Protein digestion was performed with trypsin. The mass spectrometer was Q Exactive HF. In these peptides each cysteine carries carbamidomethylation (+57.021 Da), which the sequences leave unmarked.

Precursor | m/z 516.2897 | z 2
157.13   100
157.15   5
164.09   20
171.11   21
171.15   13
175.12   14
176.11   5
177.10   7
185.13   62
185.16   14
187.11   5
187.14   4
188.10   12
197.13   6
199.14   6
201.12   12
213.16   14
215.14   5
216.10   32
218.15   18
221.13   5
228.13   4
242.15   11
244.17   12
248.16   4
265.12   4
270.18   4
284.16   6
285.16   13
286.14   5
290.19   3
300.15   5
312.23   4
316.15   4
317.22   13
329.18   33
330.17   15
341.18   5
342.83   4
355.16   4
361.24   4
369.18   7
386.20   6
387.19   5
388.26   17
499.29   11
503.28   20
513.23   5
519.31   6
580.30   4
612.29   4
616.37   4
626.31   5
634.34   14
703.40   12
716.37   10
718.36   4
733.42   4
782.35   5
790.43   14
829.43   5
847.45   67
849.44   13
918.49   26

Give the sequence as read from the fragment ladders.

The neutral mass calculated from the precursor m/z 516.2897 and charge 2+ is 1030.565 Da.

From a start of water plus a proton (19.018), the y ions read from the C-terminal end:
y2 218.15: +199.13 = a gap consistent with A + K
y3 317.22: +99.07 = V
y4 388.26: +71.04 = A
y5 503.28: +115.02 = D
y6 616.37: +113.09 = L/I
y7 703.40: +87.03 = S
y8 790.43: +87.03 = S
y9 847.45: +57.02 = G
y10 918.49: +71.04 = A
From the end of the y ladder to the whole peptide (MH+): 113.08 = L/I

b fragments, read from the N-terminus, starting with one proton (1.007):
b2 185.13: +184.12 = a gap consistent with A + L/I
b3 242.15: +57.02 = G
b4 329.18: +87.03 = S

These singly charged ions give only part of the sequence: LAGSSLDAV{199.13}. Mass does not tell L from I, so L stands for either.

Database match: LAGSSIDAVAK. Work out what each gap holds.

AK accounts for the 199.13 gap (calc. 199.132).
The peptide's calculated mass is 1030.566 Da.

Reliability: 99%
Marked peaks: a2 (157.13); int. AV (171.11); b2 (185.13); y2-NH3 (201.12); int. AGS (216.10); y2 (218.15); b3 (242.15); int. DAV (286.14); int. IDA (300.15); int. SID (316.15); y3 (317.22); b4 (329.18); int. SIDA (387.19); y4 (388.26); y5 (503.28); y6 (616.37); b7-H2O (626.31); y7 (703.40); y8 (790.43); y9-H2O (829.43); y9 (847.45); y10 (918.49)